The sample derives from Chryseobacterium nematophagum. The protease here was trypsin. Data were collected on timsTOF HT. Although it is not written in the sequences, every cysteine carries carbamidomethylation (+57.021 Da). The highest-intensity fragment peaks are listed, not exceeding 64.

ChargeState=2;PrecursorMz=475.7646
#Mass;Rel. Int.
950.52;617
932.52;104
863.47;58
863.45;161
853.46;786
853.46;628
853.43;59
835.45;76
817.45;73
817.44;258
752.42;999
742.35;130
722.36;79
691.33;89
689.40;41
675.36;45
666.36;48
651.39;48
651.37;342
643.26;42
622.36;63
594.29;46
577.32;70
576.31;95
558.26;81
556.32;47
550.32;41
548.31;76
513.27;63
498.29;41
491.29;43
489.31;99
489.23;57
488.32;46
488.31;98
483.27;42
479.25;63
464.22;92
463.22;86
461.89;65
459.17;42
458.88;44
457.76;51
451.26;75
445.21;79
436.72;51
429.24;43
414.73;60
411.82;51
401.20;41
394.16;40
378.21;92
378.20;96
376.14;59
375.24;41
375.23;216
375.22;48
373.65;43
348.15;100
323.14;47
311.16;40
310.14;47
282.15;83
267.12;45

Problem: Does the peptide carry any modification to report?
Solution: None.

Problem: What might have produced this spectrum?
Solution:
1. PTTYLLDK, 99%

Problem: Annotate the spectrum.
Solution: 282.15 is b3-H2O | 375.23 is y3 | 445.21 is b4-H2O | 463.22 is b4 | 488.31 is y4 | 491.29 is TYLL internal | 576.31 is b5 | 651.37 is y5 | 752.42 is y6 | 835.45 is y7-H2O | 853.46 is y7 | 950.52 is prec